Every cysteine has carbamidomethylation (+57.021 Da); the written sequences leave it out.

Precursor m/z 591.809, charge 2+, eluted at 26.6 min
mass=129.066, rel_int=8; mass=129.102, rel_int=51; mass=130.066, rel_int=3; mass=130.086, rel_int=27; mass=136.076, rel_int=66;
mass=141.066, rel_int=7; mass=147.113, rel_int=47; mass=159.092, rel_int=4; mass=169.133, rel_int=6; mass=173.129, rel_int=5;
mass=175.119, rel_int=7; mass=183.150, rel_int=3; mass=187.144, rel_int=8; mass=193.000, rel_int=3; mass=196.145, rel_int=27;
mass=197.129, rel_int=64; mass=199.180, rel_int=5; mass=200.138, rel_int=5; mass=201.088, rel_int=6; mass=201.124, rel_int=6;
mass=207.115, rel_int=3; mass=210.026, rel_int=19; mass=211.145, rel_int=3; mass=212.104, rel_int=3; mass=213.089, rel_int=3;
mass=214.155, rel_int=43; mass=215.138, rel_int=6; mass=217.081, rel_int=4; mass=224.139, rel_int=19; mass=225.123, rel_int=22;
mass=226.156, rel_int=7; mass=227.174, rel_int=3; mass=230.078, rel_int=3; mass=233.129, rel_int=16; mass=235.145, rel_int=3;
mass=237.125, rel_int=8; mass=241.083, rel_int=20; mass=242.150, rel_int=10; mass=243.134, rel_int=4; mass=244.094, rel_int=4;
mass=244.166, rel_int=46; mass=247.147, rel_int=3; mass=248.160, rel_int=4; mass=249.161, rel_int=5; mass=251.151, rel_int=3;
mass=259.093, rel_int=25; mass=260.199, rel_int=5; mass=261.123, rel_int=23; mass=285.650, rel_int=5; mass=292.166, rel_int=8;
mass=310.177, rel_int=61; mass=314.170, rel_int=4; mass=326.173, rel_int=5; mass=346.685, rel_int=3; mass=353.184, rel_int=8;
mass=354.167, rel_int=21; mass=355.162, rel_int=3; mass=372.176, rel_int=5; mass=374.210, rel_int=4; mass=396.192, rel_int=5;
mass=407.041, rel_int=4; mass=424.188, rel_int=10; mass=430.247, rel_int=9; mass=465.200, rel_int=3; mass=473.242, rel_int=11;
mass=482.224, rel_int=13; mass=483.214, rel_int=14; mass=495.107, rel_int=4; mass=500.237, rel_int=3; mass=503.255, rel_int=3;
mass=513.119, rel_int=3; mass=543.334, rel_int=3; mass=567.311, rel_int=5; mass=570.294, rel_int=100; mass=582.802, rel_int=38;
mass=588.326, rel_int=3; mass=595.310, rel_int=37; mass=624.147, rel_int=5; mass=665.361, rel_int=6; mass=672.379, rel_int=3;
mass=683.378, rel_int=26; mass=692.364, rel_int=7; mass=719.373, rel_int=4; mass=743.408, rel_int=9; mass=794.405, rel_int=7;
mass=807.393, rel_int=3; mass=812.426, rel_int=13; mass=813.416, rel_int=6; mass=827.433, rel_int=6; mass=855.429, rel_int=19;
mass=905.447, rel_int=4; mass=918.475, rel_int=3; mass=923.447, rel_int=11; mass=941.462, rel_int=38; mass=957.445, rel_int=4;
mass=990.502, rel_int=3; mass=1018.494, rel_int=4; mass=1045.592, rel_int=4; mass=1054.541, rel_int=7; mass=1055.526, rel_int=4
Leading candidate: QLEELPYYK - very strong
Matched intensity: 68%; Bond coverage: 8 of 8; Order taken from the database: none
Peak annotations: y1 147.113, y2 310.177, y3 473.242, y4 570.294, y4++ 285.650, y5 683.378, y6 812.426, y7 941.462, y8 1054.541, b2 242.150, b4 500.237, y1-H2O 129.102, y1-NH3 130.086, y2-H2O 292.166, y6-H2O 794.405, y7-H2O 923.447, b2-H2O 224.139, b2-NH3 225.123, b3-H2O 353.184, b3-NH3 354.167, b4-H2O 482.224, b4-NH3 483.214, b5-H2O 595.310, b6-H2O 692.364, b7-H2O 855.429, b8-H2O 1018.494, a2 214.155, parent-H2O++ 582.802, internal LP-CO 183.150, internal LP 211.145, internal LE-CO 215.138, internal PY-CO 233.129, internal EE-H2O 241.083, internal LE 243.134, internal EE 259.093, internal PY 261.123, internal LEE 372.176, internal LPY 374.210, internal PYY 424.188, internal ELPY 503.255, immonium Y 136.076

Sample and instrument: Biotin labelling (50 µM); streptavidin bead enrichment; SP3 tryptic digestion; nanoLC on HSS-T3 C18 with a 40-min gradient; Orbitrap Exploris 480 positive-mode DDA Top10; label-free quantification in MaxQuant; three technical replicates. Sample conditions: organism: Plasmodium falciparum; strain: NF54; extract: streptavidin pull-down of biotinylated proteins; method: nanoLC-MS/MS Orbitrap Exploris 480 DDA positive mode. Protein digestion was performed with trypsin. The data were collected using HCD fragmentation.